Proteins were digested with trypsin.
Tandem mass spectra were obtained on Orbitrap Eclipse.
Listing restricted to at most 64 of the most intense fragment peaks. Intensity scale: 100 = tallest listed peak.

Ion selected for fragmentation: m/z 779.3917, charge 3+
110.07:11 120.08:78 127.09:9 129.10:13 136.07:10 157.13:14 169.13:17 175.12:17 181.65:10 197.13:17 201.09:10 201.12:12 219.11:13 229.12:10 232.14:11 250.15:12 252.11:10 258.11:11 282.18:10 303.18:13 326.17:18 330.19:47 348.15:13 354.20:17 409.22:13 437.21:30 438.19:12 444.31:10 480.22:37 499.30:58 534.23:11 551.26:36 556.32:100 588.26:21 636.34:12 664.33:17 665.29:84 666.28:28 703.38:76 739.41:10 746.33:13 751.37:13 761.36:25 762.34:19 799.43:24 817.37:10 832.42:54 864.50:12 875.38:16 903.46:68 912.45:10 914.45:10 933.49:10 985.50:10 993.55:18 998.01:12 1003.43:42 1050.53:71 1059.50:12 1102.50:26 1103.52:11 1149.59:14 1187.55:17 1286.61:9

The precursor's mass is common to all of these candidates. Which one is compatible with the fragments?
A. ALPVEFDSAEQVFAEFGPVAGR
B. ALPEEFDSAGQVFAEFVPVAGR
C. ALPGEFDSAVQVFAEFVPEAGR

Answer: A, ALPVEFDSAEQVFAEFGPVAGR. Matches among the b and y ions: 15 for A, 6 for B and 5 for C.

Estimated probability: 99%
Peak labels: 556.32 (y6) | 120.08 (Imm-F) | 703.38 (y7) | 1050.53 (y10) | 903.46 (y9) | 499.30 (y5) | 832.42 (y8) | 588.26 (int. PVEFD) | 326.17 (int. PVE) | 169.13 (int. PV-CO) | 197.13 (int. PV) | 175.12 (y1) | 1187.55 (b11) | 1149.59 (y11) | 157.13 (a2) | 348.15 (int. FAE) | 219.11 (int. FA) | 303.18 (y3) | 250.15 (y5++) | 1059.50 (b10) | 201.12 (int. VE-CO) | 232.14 (y2) | 258.11 (int. EQ) | 229.12 (int. VE) | 201.09 (int. AE) | 912.45 (b9-H2O) | 282.18 (b3) | 1286.61 (b12)